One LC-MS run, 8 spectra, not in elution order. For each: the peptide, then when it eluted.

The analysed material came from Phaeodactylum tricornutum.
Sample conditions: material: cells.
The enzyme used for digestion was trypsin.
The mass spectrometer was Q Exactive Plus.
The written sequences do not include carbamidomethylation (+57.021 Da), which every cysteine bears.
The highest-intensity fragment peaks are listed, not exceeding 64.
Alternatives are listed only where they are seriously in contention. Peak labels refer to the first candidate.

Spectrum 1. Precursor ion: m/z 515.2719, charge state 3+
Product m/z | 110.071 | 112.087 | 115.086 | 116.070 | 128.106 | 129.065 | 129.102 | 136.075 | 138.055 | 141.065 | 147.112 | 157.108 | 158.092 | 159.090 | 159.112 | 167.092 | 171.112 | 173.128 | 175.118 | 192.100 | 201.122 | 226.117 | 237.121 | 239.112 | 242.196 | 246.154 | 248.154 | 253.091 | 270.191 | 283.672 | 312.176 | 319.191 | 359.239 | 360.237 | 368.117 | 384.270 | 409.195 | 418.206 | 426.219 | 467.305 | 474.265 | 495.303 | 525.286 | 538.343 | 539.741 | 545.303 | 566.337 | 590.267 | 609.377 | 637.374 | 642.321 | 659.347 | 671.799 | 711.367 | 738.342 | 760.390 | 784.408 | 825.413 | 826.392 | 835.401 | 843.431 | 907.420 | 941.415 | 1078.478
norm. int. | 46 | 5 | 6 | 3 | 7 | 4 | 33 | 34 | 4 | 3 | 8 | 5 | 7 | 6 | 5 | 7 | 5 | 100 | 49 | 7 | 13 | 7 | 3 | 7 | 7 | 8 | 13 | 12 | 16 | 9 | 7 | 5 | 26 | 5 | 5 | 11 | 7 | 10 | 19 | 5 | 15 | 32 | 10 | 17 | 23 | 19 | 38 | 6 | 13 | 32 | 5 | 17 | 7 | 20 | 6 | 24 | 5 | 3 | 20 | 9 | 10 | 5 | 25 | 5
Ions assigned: 175.118: y1, 566.337: b5, 495.303: b4, 637.374: b6, 359.239: y3, 760.390: y7, 545.303: y5, 659.347: y6, 538.343: a5, 270.191: b2, 474.265: y4, 248.154: b4++, 609.377: a6, 843.431: y8-CH4SO, 283.672: b5++, 246.154: y2, 242.196: a2, 158.092: y1-NH3, 907.420: y8, 642.321: y6-NH3, 157.108: y1-H2O, 319.191: b6++, 467.305: a4, 784.408: b7, 112.087: imm R-NH3
Proposed sequence: RIPQAAM(ox)TNADLAR
How sure: secure, 99%
Also possible: none found
tR = 20.3 min

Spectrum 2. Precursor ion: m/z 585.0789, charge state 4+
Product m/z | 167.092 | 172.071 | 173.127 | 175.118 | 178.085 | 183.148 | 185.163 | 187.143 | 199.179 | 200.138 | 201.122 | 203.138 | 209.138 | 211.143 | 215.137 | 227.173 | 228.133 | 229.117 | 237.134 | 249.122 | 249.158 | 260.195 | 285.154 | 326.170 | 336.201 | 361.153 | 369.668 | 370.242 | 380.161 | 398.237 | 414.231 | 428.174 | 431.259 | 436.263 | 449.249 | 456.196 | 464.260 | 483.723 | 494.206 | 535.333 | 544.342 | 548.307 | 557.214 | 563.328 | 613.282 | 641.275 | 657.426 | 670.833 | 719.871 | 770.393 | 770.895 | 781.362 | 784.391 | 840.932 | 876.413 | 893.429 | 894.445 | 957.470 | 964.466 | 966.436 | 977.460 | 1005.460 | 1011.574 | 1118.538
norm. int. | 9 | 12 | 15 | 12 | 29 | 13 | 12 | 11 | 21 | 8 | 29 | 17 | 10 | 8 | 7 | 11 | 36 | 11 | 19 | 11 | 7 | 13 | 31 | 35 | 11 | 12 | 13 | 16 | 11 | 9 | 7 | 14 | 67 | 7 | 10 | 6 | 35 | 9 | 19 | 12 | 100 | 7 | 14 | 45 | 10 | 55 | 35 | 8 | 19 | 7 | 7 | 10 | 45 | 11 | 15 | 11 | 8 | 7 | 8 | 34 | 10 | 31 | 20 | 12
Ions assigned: 544.342: y5, 431.259: y4, 784.391: b14++, 563.328: b5, 228.133: b2, 464.260: b4, 657.426: y6, 285.154: int(IGN), 1011.574: b9, 719.871: b13++, 557.214: int(PNTDE), 428.174: int(PNTD), 260.195: y2, 535.333: a5, 840.932: b15++, 336.201: int(VHV), 449.249: int(PTLH), 398.237: int(IIGN), 200.138: a2, 414.231: y4-NH3, 436.263: a4
Proposed sequence: VQVHVPTLHPNTDELIIGNIK
How sure: secure, 99%
Also possible: none found
tR = 51.9 min

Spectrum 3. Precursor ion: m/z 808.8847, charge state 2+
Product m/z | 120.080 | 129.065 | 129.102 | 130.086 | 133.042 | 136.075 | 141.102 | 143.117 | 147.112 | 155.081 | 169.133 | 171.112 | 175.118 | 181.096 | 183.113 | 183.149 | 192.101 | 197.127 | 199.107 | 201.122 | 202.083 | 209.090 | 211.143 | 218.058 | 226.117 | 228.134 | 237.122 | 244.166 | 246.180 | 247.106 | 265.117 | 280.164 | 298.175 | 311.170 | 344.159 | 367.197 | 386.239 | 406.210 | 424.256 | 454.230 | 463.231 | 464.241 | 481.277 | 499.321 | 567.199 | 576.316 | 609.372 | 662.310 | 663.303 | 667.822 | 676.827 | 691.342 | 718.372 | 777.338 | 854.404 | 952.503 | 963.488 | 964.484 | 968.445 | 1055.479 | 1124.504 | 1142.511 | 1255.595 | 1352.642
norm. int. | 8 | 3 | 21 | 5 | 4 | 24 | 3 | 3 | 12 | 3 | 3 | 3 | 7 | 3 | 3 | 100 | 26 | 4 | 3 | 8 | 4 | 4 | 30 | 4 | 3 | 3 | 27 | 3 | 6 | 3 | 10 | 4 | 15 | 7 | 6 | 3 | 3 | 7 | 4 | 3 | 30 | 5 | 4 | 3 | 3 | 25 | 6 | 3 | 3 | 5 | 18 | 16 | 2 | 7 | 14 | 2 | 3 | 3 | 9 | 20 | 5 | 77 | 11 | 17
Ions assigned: 183.149: int(PI-CO), 1142.511: y10, 211.143: int(PI), 463.231: y4, 237.122: a2, 576.316: y5, 136.075: imm Y, 129.102: y1-H2O, 1055.479: y9, 676.827: y12++, 1352.642: y12, 691.342: y6, 298.175: int(PIS), 854.404: y7, 147.112: y1, 1255.595: y11, 265.117: b2, 968.445: y8, 201.122: int(IS), 406.210: y3, 344.159: b3-H2O, 246.180: y2, 1124.504: y10-H2O, 130.086: y1-NH3, 667.822: y12-H2O++, 133.042: imm C(cam), 280.164: int(PIS-H2O), 202.083: int(SN), 218.058: int(GC), 143.117: int(IG-CO), 247.106: b2-H2O, 171.112: int(IG), 183.113: int(IS-H2O), 199.107: int(TP), 181.096: int(TP-H2O), 662.310: int(PISSNY)
Proposed sequence: YTPISSNYDIGCVK
How sure: secure, 99%
Also possible: none found
tR = 43.7 min

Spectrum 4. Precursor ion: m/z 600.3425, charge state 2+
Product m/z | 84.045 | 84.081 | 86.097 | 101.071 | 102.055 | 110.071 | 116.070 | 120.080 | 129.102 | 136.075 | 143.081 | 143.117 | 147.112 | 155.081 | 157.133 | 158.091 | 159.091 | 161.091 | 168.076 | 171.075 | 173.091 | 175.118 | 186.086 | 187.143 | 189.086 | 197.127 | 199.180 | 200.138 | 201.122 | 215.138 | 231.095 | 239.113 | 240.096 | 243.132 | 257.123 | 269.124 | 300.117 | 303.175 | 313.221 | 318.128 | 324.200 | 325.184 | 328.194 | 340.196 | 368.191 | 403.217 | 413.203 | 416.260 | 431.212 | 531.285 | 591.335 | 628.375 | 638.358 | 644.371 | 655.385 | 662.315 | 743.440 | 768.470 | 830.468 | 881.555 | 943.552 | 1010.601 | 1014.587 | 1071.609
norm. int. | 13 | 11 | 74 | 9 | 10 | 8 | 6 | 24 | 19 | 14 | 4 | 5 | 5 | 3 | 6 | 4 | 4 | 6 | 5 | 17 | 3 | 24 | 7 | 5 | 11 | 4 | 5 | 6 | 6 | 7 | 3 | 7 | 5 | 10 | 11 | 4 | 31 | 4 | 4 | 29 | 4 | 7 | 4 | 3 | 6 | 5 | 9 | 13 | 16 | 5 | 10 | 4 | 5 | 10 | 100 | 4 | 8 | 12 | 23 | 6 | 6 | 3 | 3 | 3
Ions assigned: 86.097: imm L/I, 175.118: y1, 830.468: y7, 416.260: y3, 84.045: imm Q-NH3, 257.123: b3, 644.371: y5, 591.335: precursor-H2O++, 101.071: a1, 743.440: y6, 239.113: b3-H2O, 186.086: b2, 943.552: y8, 168.076: b2-H2O, 531.285: y4, 240.096: b3-NH3, 158.091: a2, 303.175: y2, 1014.587: y9, 1071.609: y10
Proposed sequence: QGAISVLDLQR
How sure: secure, 99%
Also possible: none found
tR = 47.9 min

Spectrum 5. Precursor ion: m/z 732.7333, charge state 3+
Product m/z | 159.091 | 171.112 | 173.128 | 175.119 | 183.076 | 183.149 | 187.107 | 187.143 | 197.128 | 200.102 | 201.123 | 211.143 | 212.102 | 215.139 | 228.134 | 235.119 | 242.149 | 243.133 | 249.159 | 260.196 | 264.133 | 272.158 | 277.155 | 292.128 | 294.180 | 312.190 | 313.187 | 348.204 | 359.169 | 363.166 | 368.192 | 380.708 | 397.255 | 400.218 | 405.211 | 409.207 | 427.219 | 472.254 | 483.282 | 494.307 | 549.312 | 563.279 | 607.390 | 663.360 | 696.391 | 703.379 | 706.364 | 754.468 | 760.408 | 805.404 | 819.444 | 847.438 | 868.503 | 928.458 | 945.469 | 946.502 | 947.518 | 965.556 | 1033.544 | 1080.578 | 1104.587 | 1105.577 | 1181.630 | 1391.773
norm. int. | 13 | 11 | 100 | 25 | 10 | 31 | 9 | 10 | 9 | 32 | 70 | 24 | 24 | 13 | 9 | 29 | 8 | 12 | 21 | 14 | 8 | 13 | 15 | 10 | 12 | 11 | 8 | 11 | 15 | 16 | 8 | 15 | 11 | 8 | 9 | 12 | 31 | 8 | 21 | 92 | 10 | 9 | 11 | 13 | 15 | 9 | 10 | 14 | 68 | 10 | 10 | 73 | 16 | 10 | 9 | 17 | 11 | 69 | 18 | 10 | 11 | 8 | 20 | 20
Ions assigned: 173.128: a2, 494.307: y4, 201.123: b2, 965.556: y8, 200.102: int(AQ), 183.149: int(PL-CO), 427.219: int(PLTD), 235.119: int(PH), 212.102: int(PN), 211.143: int(PL), 249.159: int(YL-CO), 483.282: y8++, 1391.773: y12, 1181.630: y10, 868.503: y7, 363.166: int(AQY), 359.169: int(PNF), 696.391: y12++, 277.155: int(YL), 260.196: y2, 754.468: y6, 215.139: int(LT), 272.158: b3, 294.180: int(PLT-H2O), 243.133: int(LE), 348.204: int(LPH), 312.190: int(PLT), 607.390: y5, 397.255: y3, 187.143: int(LT-CO), 292.128: int(QY), 1080.578: y9, 706.364: int(PNFLPH), 805.404: b7, 405.211: int(QYL), 197.128: int(LT-H2O), 563.279: b5, 400.218: b4, 472.254: int(PNFL), 264.133: int(QY-CO), 313.187: int(LAQ)
Proposed sequence: SLAQYLEPLTDPNFLPHIK
How sure: probable, 90%
Also possible: none found
tR = 76.1 min

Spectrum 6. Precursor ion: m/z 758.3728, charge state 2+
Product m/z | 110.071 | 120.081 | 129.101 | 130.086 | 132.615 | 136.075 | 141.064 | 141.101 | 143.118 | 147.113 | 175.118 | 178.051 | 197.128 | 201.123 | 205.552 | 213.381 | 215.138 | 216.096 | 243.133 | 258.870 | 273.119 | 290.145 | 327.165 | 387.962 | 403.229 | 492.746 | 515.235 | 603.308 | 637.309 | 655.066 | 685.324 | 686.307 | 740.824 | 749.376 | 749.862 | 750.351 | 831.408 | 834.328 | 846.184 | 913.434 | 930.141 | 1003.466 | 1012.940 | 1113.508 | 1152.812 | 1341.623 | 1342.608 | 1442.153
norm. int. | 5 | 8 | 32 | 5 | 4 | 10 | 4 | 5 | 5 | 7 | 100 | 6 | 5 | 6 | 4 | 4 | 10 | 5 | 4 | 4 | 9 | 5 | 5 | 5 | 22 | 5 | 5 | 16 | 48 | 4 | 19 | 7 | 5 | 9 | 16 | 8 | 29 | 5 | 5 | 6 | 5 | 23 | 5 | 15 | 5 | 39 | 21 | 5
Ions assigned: 175.118: y1, 637.309: y11++, 1341.623: b12, 1003.466: y9, 403.229: y3, 685.324: b6, 749.862: precursor-NH3++, 603.308: y5, 1113.508: b10, 215.138: a2, 273.119: y2-NH3, 913.434: b8, 290.145: y2, 243.133: b2
Proposed sequence: IENRGDVEAELDR
How sure: secure, 99%
Also possible: none found
tR = 25.6 min

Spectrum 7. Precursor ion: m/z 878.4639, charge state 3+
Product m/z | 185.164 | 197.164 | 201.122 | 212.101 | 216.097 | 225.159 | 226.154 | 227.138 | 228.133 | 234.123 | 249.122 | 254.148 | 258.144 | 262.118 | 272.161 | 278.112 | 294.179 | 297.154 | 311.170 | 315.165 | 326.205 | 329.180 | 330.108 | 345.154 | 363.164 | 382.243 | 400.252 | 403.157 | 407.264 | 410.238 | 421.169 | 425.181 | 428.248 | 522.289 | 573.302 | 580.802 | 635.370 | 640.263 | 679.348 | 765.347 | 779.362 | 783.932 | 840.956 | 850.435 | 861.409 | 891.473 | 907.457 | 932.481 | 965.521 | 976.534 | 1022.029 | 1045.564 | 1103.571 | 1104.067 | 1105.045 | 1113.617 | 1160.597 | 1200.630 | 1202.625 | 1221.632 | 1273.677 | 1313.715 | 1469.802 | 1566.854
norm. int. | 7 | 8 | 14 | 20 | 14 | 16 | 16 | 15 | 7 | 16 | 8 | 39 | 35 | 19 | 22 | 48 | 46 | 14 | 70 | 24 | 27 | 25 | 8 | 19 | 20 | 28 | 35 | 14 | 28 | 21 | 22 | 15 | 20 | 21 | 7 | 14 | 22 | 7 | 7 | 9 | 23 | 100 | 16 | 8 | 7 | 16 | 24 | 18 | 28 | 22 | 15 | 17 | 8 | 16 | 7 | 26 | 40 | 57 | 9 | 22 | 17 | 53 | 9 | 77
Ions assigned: 783.932: y14++, 1566.854: y14, 311.170: b4-H2O, 1200.630: y10, 1313.715: y11, 278.112: int(YN), 294.179: y2, 254.148: b3-H2O, 258.144: int(TGV), 400.252: a5, 407.264: y3, 329.180: b4, 272.161: b3, 976.534: y8, 635.370: y5, 410.238: b5-H2O, 522.289: y4, 212.101: int(NP), 428.248: b5, 363.164: int(NFT), 262.118: int(NF), 345.154: int(NFT-H2O), 234.123: int(NF-CO), 840.956: y15++, 1104.067: y19++ M+1, 891.473: y16++, 1022.029: y18++, 425.181: int(YNF), 201.122: int(IS), 216.097: int(TN), 1469.802: y13, 1103.571: y19++, 249.122: int(FT), 573.302: b6-H2O, 1105.045: b21-H2O++, 228.133: int(QV)
Proposed sequence: GLTGVYNFTNPGVISHNQVLDLFK
How sure: secure, 99%
Also possible: none found
tR = 72.2 min

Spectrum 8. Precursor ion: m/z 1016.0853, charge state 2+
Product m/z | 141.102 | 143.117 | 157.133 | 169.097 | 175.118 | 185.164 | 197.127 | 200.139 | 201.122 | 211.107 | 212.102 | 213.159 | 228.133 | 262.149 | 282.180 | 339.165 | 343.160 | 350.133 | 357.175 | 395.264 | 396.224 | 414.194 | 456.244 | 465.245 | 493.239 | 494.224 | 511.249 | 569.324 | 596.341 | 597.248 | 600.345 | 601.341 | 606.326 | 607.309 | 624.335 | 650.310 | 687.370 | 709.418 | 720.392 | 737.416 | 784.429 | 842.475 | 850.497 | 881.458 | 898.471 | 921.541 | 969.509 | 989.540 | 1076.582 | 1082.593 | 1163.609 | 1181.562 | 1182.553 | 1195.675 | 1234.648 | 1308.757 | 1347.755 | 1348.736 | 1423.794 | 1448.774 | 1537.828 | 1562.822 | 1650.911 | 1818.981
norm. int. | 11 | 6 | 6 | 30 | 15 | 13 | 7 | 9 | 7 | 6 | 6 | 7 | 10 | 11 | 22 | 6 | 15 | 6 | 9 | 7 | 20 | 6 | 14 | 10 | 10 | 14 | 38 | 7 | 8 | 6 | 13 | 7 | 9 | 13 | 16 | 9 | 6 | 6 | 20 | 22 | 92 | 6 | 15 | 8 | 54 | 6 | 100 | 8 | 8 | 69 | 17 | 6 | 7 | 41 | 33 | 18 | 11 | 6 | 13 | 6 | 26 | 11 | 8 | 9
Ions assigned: 969.509: y10, 784.429: y8, 1082.593: y11, 898.471: y9, 1195.675: y12, 511.249: int(PALND), 169.097: int(PA), 1537.828: y15, 282.180: int(PAL), 396.224: int(PALN), 1308.757: y13, 624.335: int(PALNDL), 343.160: int(LND), 175.118: y1, 456.244: int(LNDL), 185.164: a2, 600.345: y6, 1423.794: y14, 141.102: int(PA-CO), 262.149: y2, 228.133: int(LN), 200.139: int(LN-CO), 1650.911: y16, 213.159: b2, 197.127: int(VP), 212.102: int(NP), 687.370: y7, 414.194: int(ALND)
Proposed sequence: LVPALNDLLIANPSPAAVSR
How sure: secure, 99%
Also possible: none found
tR = 71.0 min